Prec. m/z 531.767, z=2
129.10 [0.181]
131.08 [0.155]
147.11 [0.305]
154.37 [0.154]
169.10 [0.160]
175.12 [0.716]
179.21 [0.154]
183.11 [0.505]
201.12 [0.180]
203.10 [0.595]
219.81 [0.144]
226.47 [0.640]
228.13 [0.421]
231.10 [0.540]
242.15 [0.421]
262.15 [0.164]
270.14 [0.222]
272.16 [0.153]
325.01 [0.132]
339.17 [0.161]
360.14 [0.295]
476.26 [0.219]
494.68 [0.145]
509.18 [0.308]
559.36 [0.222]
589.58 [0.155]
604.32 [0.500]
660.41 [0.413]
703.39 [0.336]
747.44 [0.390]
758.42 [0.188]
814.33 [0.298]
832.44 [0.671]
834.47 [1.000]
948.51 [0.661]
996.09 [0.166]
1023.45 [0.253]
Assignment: TEEVQAVMR (99%)
PTMs: none | Molecular formula: C43H75N13O16S | Theoretical neutral mass: 1061.5175 Da | Matched intensity: 31% | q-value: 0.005 | Precursor neutral mass: 1061.519 Da
Explained peaks: 175.12 = y1; 203.10 = a2; 231.10 = b2; 360.14 = b3; 476.26 = y4; 604.32 = y5; 703.39 = y6; 832.44 = y7
Likely also present: INSSTGIITR (2+), giving 228.13 = b2; 559.36 = y5; 747.44 = y7; 834.47 = y8; 948.51 = y9

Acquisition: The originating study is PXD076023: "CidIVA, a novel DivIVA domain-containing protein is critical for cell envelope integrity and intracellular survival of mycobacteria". Sample conditions: organism: Mycobacterium smegmatis; material: cell lysate immunoprecipitate; treatment: anti-FLAG pull-down; time: 12 h growth. Proteins were digested with trypsin. Fragmentation by HCD; spectra measured on orbitrap.